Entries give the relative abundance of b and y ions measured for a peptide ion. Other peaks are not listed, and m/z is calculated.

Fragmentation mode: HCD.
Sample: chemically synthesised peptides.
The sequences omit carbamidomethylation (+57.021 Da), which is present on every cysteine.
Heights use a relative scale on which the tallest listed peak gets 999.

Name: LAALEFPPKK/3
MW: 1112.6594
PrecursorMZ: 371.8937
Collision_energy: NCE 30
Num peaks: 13
147.113 90 y1
185.128 420 b2
235.160 90 y4++
256.166 170 b3
275.208 80 y2
369.250 30 b4
372.261 330 y3
429.758 50 y7++
465.276 30 y8++
469.313 999 y4
616.382 310 y5
745.424 230 y6
858.508 100 y7

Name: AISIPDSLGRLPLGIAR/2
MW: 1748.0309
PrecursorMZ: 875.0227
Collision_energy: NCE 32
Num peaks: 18
175.119 270 y1
185.128 140 b2
246.156 40 y2
272.160 320 b3
416.262 30 y4
476.806 20 y9++
533.348 30 y10++
576.864 999 y11++
626.398 130 y6
682.904 180 y13++
739.482 110 y7
782.962 60 y15++
839.504 10 y16++
1010.563 40 b10
1123.647 30 b11
1152.721 10 y11
1364.801 50 y13
1574.927 60 b16

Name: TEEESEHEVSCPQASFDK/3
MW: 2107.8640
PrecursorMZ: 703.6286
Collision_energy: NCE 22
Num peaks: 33
147.113 23 y1
231.098 534 b2
262.140 23 y2
360.140 79 b3
396.698 295 y7++
409.208 11 y3
476.713 91 y8++
486.183 68 b8++
489.183 34 b4
496.240 57 y4
520.229 34 y9++
535.717 114 b9++
567.277 79 y5
579.233 79 b10++
659.249 114 b11++
695.336 23 y6
702.814 34 y12++
767.336 23 y13++
771.804 23 b13++
792.389 431 y7
807.323 23 b14++
810.852 114 y14++
842.316 11 b7
875.373 159 y15++
939.894 999 y16++
952.419 57 y8
971.359 34 b8
1004.415 68 y17++
1039.451 125 y9
1070.427 68 b9
1138.520 23 y10
1157.459 57 b10
1317.490 68 b11